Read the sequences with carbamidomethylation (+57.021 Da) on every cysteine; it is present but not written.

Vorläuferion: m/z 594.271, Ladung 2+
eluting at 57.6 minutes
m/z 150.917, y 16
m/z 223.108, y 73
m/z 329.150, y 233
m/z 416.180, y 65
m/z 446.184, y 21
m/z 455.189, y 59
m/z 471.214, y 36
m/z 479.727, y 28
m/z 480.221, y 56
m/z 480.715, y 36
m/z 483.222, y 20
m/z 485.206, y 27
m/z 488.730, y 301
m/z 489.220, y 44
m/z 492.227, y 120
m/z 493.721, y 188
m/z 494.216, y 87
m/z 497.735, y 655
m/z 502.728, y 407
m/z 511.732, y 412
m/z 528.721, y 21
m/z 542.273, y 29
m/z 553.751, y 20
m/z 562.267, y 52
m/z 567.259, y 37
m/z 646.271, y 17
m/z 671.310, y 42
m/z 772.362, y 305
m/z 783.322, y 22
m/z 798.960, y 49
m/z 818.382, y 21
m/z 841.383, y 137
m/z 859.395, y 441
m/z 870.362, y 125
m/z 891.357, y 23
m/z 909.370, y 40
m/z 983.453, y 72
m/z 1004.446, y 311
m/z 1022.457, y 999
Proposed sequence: GFISHETSYF
Probability: 99%
Lower-ranked matches: none
Modifications: none | Calculated mass: 1186.5295 Da | Matched intensity: 67% | Bond coverage: 7 of 9 | Observed mass: 1186.527 Da
Peak labels: 329.150 -> y2, 416.180 -> y3, 646.271 -> y5, 870.362 -> y7, 983.453 -> y8, 492.227 -> y8^2, 542.273 -> b5, 671.310 -> b6, 772.362 -> b7, 859.395 -> b8, 1022.457 -> b9, 511.732 -> b9^2, 483.222 -> y8-18^2, 841.383 -> b8-18, 1004.446 -> b9-18, 502.728 -> b9-18^2, 455.189 -> int. SHET

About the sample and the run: The sample comes from Plasmodium falciparum 3D7. Conditions of this sample: material: schizonts (in human erythrocytes); extract: anti-HA immunoprecipitate, SDS-PAGE gel band; fraction: gel band A. The proteins had been digested by trypsin. Fragmentation by CID; spectra measured on Orbitrap Fusion Lumos.